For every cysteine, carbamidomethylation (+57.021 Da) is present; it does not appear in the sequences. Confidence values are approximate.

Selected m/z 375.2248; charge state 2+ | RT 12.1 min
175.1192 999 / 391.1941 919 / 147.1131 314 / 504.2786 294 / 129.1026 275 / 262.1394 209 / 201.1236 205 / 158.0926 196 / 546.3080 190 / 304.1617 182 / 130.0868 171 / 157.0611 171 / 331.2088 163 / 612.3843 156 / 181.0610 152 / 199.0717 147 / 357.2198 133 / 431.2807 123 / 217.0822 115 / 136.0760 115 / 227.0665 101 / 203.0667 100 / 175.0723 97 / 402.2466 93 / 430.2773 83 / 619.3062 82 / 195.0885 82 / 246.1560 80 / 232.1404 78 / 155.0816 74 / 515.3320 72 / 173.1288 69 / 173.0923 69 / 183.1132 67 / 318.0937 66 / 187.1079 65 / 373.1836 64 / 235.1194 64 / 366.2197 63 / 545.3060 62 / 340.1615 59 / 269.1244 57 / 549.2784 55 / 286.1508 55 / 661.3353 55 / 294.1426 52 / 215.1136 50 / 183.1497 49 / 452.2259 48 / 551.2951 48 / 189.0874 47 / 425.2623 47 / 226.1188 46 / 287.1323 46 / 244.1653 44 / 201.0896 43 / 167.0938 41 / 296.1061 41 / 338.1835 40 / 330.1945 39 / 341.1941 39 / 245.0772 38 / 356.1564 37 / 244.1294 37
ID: HPLLGGR, probability 98%
Formula: C33H56N12O8 | Calculated monoisotopic mass: 748.4344 Da | Precursor mass error: +0.9 ppm | Intensity explained: 23% | Backbone bonds with an ion: 5 of 6 | Observed mass: 748.435 Da | Residues the ladder does not order: L4-G5
Explained peaks:
- y1-NH3, 158.0926
- y1, 175.1192
- y2-NH3, 215.1136
- y2, 232.1404
- b2, 235.1194
- b3-H2O, 330.1945
- precursor-H2O++, 366.2197
- y4, 402.2466
- y5, 515.3320
- y6, 612.3843
Probably co-isolated: SDDVVGR/2 at m/z 374.19, with b2 203.0667, b3 318.0937, y3 331.2088, y4 430.2773, y5 545.3060

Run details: Sample organism: Moorella thermoacetica ATCC 39073. The enzyme used for digestion was trypsin. Instrument: Orbitrap Fusion Lumos (fragmentation by HCD).